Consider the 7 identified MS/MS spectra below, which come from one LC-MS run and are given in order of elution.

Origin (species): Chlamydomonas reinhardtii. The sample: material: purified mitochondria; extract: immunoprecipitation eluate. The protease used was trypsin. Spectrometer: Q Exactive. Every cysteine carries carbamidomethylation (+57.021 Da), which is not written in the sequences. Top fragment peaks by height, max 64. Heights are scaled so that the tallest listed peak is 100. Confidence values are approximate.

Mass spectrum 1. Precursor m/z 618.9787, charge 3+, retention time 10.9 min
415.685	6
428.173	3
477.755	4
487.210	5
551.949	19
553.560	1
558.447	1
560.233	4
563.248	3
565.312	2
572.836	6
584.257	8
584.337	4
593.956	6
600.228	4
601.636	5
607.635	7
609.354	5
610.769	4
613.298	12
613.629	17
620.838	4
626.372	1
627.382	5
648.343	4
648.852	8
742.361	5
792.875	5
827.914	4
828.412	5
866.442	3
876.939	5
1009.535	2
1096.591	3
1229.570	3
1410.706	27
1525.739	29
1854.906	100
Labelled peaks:
y5	626.372
y9²⁺	477.755
y11	1096.591
y14²⁺	648.343
y15	1410.706
y16	1525.739
y17³⁺	551.949
b5	560.233
b9²⁺	415.685
y5-NH3	609.354
y8-NH3	866.442
b4-NH3	428.173
b6-NH3	600.228
p-NH3³⁺	613.298
p	1854.906
p-NH3³⁺ iso1	613.629
Candidate sequences:
* SNKDDGAAAAAAADPTRPR (90%)
Organism: Chlamydomonas reinhardtii
Neutral mass: 1853.914 Da

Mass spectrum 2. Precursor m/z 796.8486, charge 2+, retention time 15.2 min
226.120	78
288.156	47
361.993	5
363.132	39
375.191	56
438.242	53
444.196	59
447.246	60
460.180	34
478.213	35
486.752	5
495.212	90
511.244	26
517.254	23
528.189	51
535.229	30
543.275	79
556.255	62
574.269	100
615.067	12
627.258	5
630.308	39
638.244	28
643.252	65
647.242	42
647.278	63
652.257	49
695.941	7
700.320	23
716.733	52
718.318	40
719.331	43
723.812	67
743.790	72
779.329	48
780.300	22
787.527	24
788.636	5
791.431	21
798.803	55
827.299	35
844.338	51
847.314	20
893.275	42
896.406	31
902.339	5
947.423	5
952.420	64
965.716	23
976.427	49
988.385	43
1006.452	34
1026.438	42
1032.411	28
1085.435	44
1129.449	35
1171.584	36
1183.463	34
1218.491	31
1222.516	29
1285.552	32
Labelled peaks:
y4	375.191
y6	543.275
y7	630.308
b4	363.132
b7	647.278
b13	1218.491
b11-H2O	1032.411
b12-H2O	1129.449
Candidate sequences:
* GMSSVGQDNSSPAPATS (90%)
Organism: Chlamydomonas reinhardtii
Neutral mass: 1591.683 Da

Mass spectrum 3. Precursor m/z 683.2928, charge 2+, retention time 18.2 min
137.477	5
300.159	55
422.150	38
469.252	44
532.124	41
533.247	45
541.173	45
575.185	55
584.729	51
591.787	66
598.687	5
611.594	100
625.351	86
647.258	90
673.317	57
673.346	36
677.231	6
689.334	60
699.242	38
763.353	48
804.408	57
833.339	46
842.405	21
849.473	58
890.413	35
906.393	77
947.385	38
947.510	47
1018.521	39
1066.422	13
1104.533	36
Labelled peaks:
y5	533.247
y7	689.334
y9	906.393
y10	1066.422
b3	300.159
b6	677.231
b8	833.339
b10	947.385
y5-CH4SO	469.252
Candidate sequences:
* ALDCGCGVGGPM[Oxidation]R (90%)
Organism: Chlamydomonas reinhardtii
Neutral mass: 1364.571 Da

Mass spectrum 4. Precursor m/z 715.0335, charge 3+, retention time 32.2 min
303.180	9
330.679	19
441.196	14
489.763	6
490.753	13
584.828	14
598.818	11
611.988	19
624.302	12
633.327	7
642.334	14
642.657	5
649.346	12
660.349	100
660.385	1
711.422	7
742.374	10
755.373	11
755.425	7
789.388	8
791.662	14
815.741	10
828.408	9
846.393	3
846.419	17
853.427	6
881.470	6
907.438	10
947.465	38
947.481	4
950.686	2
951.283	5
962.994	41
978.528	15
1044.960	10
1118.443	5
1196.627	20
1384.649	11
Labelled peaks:
y2	303.180
y5	660.349
y5²⁺	330.679
y6	789.388
y7	846.419
y8	947.465
y18²⁺	962.994
y18³⁺	642.334
b7	711.422
b12	1196.627
b12²⁺	598.818
b13²⁺	649.346
b15²⁺	742.374
y7-H2O	828.408
Candidate sequences:
* FAPPKVAGVDDVTGEPLM[Oxidation]QR (90%)
Organism: Chlamydomonas reinhardtii
Neutral mass: 2142.079 Da

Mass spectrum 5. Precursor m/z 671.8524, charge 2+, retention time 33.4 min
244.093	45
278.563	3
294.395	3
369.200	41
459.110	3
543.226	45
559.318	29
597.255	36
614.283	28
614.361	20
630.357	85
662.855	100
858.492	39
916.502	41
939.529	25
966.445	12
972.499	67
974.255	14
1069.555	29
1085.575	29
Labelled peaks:
y5	559.318
y6	630.357
y10	972.499
y11	1085.575
b6	614.283
b6-NH3	597.255
b10-H2O	966.445
p-H2O²⁺	662.855
int GGE	244.093
Candidate sequences:
* QELGGEVAEALAR (90%)
Neutral mass: 1341.690 Da

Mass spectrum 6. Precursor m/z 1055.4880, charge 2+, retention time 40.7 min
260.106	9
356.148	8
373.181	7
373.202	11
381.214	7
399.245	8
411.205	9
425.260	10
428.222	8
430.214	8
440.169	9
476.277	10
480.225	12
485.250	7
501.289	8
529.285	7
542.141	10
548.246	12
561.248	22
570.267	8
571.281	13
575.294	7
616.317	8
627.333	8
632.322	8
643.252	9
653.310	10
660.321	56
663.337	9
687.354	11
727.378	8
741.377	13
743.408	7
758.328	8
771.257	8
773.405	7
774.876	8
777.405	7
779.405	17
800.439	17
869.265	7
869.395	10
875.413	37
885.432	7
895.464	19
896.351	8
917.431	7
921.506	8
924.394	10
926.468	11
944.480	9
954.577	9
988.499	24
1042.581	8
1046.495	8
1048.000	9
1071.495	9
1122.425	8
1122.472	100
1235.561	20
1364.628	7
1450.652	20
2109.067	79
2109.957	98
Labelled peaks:
y4	480.225
y10	1122.472
y11	1235.561
y13	1450.652
y16²⁺	869.395
b3	260.106
b5	430.214
b6	561.248
b7	660.321
b9	875.413
b10	988.499
y17-NH3²⁺	917.431
p	2109.957
int PEE	356.148
Candidate sequences:
* GMALGMVSQLPEEDATSMSR (90%)
Organism: Chlamydomonas reinhardtii
Neutral mass: 2108.961 Da

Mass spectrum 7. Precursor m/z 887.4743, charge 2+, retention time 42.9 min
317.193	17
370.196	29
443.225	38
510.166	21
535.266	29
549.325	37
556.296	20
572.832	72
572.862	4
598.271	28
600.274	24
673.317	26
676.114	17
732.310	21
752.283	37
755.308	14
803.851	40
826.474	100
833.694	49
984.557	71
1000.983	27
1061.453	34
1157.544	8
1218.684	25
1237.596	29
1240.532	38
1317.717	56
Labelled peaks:
y3	317.193
y8	826.474
y10	984.557
y13	1317.717
b5	556.296
Candidate sequences:
* VVEEVSFSAPELVAAAR (90%)
Organism: Chlamydomonas reinhardtii
Neutral mass: 1772.934 Da